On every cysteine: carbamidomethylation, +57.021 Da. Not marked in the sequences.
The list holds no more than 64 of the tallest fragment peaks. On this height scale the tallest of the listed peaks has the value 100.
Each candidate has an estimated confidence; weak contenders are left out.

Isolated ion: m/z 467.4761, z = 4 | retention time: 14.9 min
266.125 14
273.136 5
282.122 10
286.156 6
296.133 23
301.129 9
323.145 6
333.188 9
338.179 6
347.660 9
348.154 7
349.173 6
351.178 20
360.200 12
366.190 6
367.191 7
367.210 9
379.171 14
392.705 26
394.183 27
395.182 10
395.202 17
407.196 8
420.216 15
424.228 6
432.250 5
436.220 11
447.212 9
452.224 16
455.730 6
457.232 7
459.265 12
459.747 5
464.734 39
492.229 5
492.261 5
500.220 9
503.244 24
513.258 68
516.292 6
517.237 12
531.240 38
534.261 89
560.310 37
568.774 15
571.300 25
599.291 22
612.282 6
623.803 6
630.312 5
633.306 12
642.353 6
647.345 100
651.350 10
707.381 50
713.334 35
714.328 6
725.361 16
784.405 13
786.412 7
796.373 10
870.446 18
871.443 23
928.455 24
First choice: TGHVGFNEPGSHINSGTR (confident, 99%)
Modifications: none
Calculated mass: 1865.8769 Da
Cleavages seen: 14 of 17
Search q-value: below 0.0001
Residues the ladder does not order: T1-H3, T17-R18
Interpreted peaks:
- 296.13: b3
- 333.19: y3
- 338.18: internal-SHI
- 351.18: internal-GHVG
- 367.21: a4
- 379.17: internal-PGSH
- 392.71: y7++
- 395.20: b4
- 420.22: y4
- 424.23: a5
- 436.22: y8++
- 452.22: b5
- 455.73: y9-H2O++
- 464.73: y9++
- 513.26: y10++
- 517.24: y5-NH3
- 531.24: b16+++
- 534.26: y5
- 568.77: y11-H2O++
- 571.30: a6
- 599.29: b6
- 630.31: y6-NH3
- 647.35: y6
- 713.33: b7
- 784.41: y7
- 796.37: b16++
- 871.44: y8
- 928.46: y9
Probable second peptide in the scan: HQGAHYFTVGQR (3+, m/z 467.56): b2 266.13, b3 323.15, y3 360.20, b4 394.18, y4 459.27, y5 560.31, y6 707.38, y7 870.45

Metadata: The sample was prepared from Flavobacterium sp. F52. The sample: strain: DSM2064 (UW101); material: whole cells; medium: minimal A medium with glucose. The proteins underwent trypsin digestion. The mass spectrometer used for acquisition was Orbitrap Fusion.